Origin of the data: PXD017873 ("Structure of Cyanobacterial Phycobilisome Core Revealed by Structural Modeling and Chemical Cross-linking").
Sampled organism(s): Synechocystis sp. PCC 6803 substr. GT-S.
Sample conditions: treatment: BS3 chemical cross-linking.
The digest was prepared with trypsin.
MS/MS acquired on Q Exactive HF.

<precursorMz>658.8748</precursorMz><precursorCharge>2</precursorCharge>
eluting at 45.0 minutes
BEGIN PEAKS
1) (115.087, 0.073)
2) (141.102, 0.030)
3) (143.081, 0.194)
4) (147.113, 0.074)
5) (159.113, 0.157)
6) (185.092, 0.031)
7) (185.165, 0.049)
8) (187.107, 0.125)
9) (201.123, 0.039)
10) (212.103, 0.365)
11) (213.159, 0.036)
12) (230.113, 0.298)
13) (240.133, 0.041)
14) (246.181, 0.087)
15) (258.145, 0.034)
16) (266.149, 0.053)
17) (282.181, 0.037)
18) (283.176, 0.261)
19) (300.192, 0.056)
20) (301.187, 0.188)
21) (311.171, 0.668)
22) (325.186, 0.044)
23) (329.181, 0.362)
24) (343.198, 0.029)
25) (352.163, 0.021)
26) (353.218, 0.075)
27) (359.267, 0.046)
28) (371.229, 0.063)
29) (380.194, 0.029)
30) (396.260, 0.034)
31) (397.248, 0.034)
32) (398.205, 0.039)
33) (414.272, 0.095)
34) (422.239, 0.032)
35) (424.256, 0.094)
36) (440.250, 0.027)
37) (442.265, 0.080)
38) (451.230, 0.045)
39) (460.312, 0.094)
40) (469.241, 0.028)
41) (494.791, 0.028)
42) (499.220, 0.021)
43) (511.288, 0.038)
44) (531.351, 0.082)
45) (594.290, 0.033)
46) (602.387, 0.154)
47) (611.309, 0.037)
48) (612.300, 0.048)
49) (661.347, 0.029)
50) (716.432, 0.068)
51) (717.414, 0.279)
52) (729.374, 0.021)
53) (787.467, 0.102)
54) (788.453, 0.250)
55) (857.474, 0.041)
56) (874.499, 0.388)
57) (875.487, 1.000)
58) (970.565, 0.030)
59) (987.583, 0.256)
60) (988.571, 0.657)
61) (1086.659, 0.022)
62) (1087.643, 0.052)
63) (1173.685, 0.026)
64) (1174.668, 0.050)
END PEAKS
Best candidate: AASVISAN[+0.9840]AATIVK
Match confidence: 99%
Modified residues: deamidation on N8; Chemical formula: C57H101N15O20; Precursor mass error: +0.2 ppm; Matched intensity: 76%; Protein's organism: Synechocystis sp.; Observed mass: 1315.735 Da
Fragment assignments:
- y9+, 875.487
- b4-H2O+, 311.171
- y10+, 988.571
- b3-H2O+, 212.103
- b4+, 329.181
- b3+, 230.113
- y7+, 717.414
- y8+, 788.453
- b2+, 143.081
- a4+, 301.187
- int(SV-CO), 159.113
- y6+, 602.387
- int(SV), 187.107
- a5+, 414.272
- b5-H2O+, 424.256
- y4+, 460.312
- y2+, 246.181
- y5+, 531.351
- b5+, 442.265
- y1+, 147.113
- a2+, 115.087
- int(ASVI), 371.229
- int(SVI), 300.192
- y11+, 1087.643
- y12+, 1174.668
- int(VI-CO), 185.165
- y3+, 359.267
- int(ASV-H2O), 240.133
- y9-H2O+, 857.474
- int(IS), 201.123
- b6-H2O+, 511.288
- int(SVI-H2O), 282.181
- int(VI), 213.159
- int(ASV), 258.145
- y10-H2O+, 970.565
- y10++, 494.791